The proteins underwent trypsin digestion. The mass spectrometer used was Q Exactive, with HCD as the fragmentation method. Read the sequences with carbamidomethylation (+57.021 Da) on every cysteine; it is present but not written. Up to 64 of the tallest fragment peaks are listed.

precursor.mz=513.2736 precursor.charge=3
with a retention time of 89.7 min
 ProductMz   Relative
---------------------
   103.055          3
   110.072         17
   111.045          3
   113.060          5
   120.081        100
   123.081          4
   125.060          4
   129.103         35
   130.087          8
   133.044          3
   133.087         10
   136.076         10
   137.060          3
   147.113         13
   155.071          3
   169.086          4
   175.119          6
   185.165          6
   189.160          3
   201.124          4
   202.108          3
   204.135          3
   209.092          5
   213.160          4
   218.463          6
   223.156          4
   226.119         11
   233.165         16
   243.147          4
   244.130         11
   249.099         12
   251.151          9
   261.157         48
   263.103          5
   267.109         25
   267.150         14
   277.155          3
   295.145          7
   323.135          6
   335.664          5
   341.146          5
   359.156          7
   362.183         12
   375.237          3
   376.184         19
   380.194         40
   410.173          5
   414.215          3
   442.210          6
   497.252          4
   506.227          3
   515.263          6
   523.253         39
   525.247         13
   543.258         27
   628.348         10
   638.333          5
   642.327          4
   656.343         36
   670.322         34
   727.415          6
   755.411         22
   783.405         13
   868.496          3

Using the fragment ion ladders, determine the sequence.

The neutral mass calculated from the precursor m/z 513.2736 and charge 3+ is 1536.799 Da.

For the y series, read from the C-terminus and start from water plus a proton (19.018):
y1 147.113: +128.095 = K
y2 261.157: +114.044 = N
y3 376.184: +115.027 = D
y4 523.253: +147.069 = F
y5 670.322: +147.069 = F
y6 783.405: +113.083 = L/I
Gap between the last y ion and the whole peptide (MH+): 754.40 = an unread stretch

b-ion series, N-terminus onward, starting at 1.007 (a proton):
b2 267.109: +266.102 = perhaps E + H (order unknown)
b3 380.194: +113.085 = L/I
b4 543.258: +163.064 = Y
b5 656.343: +113.085 = L/I
b6 755.411: +99.068 = V
b7 868.496: +113.085 = L/I

Sequence with mass gaps: {266.102}LYLVLFFDNK. Any L could be I.

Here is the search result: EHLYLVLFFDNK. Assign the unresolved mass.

- EH: calculated 266.102, observed 266.102
Calculated mass 1536.798 Da; observed 1536.799 Da.

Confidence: 0.99
Ion assignments: immonium H 110.07, immonium F 120.08, y1-H2O 129.10, y1-NH3 130.09, immonium Y 136.08, y1 147.11, int(LV-CO) 185.17, int(LV) 213.16, int(HL-CO) 223.16, y2-H2O 243.15, y2-NH3 244.13, b2-H2O 249.10, int(HL) 251.15, y2 261.16, int(FD) 263.10, b2 267.11, int(FF-CO) 267.15, int(LY) 277.16, int(FF) 295.15, y5 2+ 335.66, y3-NH3 359.16, b3-H2O 362.18, y3 376.18, b3 380.19, int(FFD) 410.17, int(HLY) 414.22, y4-NH3 506.23, a4 515.26, y4 523.25, b4-H2O 525.25, b4 543.26, a5 628.35, b5-H2O 638.33, b5 656.34, y5 670.32, a6 727.42, b6 755.41, y6 783.41, b7 868.50